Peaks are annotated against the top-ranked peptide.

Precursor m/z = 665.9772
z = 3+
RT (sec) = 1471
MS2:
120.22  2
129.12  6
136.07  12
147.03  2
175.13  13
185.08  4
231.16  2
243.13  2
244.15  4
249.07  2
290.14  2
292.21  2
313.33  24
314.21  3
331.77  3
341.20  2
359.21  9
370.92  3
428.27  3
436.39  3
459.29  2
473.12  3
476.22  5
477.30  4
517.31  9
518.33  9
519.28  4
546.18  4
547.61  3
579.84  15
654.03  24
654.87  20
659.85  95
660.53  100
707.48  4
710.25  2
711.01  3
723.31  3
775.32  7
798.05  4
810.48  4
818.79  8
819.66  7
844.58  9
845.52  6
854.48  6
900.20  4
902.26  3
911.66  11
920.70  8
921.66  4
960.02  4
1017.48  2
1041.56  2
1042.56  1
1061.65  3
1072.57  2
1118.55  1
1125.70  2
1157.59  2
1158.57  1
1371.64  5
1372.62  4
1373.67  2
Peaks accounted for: 175.13 = y1 +R, 370.92 = y5(2+), 654.03 = y10(2+), 710.25 = y11(2+) +I, 517.31 = y12(3+) +E, 292.21 = b2 +YQ, 1125.70 = b9, 1371.64 = b11 +MD, 911.66 = b14(2+) +MYR, 476.22 = y3-H2O, 723.31 = y5-NH3, 854.48 = y6-NH3, 313.33 = y4(2+) or y2-H2O, 659.85 = p-H2O(3+), 136.07 = immonium Y, 1372.62 = b11+i
Best match: YQREIQGSYMDMYRR
Estimated confidence: 0.99
Modified residues: none; Chemical formula: C85H130N26O26S2; Calculated mass: 1994.9091 Da; Error: +0.3 ppm; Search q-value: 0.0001; Protein match: NEDD4-binding protein 3 (N4bp3, Q8C7U1); Protein's organism: Mus musculus; Observed mass: 1994.910 Da

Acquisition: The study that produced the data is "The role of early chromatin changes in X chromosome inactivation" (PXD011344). The sample was taken from Mus musculus. Experimental condition: strain: TX1072 female embryonic stem cell line or derived clone; material: embryonic stem cell nuclear extract; extract: anti-FLAG immunoprecipitation, on-bead digest. Digest: trypsin. MS2 spectra: HCD, acquired on Orbitrap Fusion. Fragments were measured at unit resolution, so match them within 0.5 m/z.